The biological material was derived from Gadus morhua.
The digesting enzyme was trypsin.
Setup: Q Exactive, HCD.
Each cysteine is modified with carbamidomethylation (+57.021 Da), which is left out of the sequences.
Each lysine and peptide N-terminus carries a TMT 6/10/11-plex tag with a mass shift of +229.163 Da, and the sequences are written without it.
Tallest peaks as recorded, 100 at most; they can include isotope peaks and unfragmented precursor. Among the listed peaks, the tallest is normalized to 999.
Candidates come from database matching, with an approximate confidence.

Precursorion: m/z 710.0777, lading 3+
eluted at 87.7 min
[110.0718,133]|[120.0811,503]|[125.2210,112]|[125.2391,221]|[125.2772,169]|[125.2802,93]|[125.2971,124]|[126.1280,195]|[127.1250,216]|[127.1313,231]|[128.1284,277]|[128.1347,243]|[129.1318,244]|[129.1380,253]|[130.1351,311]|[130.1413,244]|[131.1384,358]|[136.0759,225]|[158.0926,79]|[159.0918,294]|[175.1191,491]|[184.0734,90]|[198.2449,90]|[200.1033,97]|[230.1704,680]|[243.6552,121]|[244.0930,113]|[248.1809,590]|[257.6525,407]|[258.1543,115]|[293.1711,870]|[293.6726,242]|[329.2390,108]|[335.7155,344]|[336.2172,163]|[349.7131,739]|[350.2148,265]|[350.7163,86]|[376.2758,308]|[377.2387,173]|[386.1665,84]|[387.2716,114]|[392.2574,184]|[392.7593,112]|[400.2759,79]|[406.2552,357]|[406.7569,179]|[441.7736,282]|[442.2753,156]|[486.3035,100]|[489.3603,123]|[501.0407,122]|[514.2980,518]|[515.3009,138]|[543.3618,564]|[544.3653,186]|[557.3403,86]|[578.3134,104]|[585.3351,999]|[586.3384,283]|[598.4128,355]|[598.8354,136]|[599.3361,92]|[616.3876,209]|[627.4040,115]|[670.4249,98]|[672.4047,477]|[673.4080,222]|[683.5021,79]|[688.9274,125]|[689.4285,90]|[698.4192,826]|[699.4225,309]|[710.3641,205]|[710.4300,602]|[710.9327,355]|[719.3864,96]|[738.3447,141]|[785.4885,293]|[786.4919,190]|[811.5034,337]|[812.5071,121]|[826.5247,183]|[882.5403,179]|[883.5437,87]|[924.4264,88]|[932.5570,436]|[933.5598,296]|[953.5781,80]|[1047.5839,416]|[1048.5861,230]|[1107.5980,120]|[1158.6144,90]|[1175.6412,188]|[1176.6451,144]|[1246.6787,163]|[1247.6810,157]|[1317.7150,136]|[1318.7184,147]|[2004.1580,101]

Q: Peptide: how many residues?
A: 17 residues in total.

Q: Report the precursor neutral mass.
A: Neutral mass: 2127.211 Da; formula: (m/z − 1.00728) × 3.

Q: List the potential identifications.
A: FHALIAAQDFIEGVLVR
P(correct): 99%
Could also be: none

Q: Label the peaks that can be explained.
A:
110.0718  immonium H
120.0811  immonium F
126.1280  reporter
127.1250  reporter
127.1313  reporter
128.1284  reporter
128.1347  reporter
129.1318  reporter
129.1380  reporter
130.1351  reporter
130.1413  reporter
131.1384  reporter
158.0926  y1-NH3
175.1191  y1
200.1033  internal AQ
230.1704  whole tag
244.0930  internal QD
257.6525  b2^2
258.1543  b2^2 M+1
293.1711  b3^2
293.6726  b3^2 M+1
349.7131  b4^2
350.2148  b4^2 M+1
350.7163  b4^2 M+2
377.2387  b1
386.1665  internal AAQD
387.2716  y3
406.2552  b5^2
406.7569  b5^2 M+1
441.7736  b6^2
442.2753  b6^2 M+1
486.3035  a2
514.2980  b2
515.3009  y14^3
543.3618  y5
544.3653  y5 M+1
557.3403  a3
585.3351  b3
586.3384  b3 M+1
598.8354  b9^2
599.3361  b9^2 M+1
670.4249  a4
672.4047  y6
673.4080  y6 M+1
698.4192  b4
699.4225  b4 M+1
785.4885  y7
786.4919  y7 M+1
811.5034  b5
812.5071  b5 M+1
882.5403  b6
883.5437  b6 M+1
932.5570  y8
933.5598  y8 M+1
953.5781  b7
1047.5839  y9
1048.5861  y9 M+1
1158.6144  y10-NH3
1175.6412  y10
1176.6451  y10 M+1
1246.6787  y11
1247.6810  y11 M+1
1317.7150  y12
1318.7184  y12 M+1